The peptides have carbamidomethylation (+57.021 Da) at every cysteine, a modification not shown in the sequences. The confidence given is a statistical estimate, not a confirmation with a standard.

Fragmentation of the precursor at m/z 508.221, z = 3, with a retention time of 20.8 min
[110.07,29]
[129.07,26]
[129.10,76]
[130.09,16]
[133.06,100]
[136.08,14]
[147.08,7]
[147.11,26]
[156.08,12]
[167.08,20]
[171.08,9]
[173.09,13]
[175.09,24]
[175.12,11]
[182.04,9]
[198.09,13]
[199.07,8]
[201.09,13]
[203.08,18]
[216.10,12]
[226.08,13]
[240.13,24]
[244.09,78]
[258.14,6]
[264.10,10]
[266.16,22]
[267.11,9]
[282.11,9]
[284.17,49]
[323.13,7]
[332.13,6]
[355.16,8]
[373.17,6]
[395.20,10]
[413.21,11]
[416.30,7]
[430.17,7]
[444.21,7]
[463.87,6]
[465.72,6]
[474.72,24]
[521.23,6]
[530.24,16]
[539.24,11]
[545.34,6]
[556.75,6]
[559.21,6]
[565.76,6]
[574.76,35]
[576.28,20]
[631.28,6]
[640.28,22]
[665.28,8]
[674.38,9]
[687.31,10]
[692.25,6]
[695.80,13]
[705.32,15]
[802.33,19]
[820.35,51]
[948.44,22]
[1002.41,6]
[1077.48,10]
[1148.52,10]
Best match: N[Deamidated]QMAEKDEYEHK
Confidence in the match: uncertain
Close rivals: NQ[Deamidated]MAEKDEYEHK, outside chance
The site of the modification is ambiguous.
Organism: Homo sapiens
Precursor neutral mass: 1521.641 Da
Interpreted peaks for the leading candidate:
110.07  imm. H
129.10  y1-H2O
130.09  y1-NH3
136.08  imm. Y
147.11  y1
173.09  int. AE-CO
175.09  int. MA-CO
201.09  int. AE
203.08  int. MA
216.10  a2
226.08  b2-H2O
240.13  int. EK-H2O
244.09  b2
258.14  int. EK
266.16  y2-H2O
267.11  int. EH
284.17  y2
332.13  int. MAE
355.16  int. EKD-H2O
373.17  int. EKD
395.20  y3-H2O
413.21  y3
430.17  int. YEH
444.21  int. AEKD
465.72  y7-H2O++
474.72  y7++
530.24  y8-H2O++
539.24  y8++
559.21  int. EYEH
565.76  y9-H2O++
574.76  y9++
576.28  y4
631.28  y10-H2O++
640.28  y10++
687.31  y5-H2O
695.80  y11-NH3++
705.32  y5
802.33  y6-H2O
820.35  y6
948.44  y7
1077.48  y8
1148.52  y9

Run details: Sample origin: Homo sapiens. Recorded for this sample: clinical group: histologically normal; time: adult; material: testis; extract: basic reversed-phase peptide fractionation; method: basic reversed-phase fractionation, LTQ Orbitrap Elite; fraction: 08. The proteins had been digested by trypsin. Fragmentation: HCD.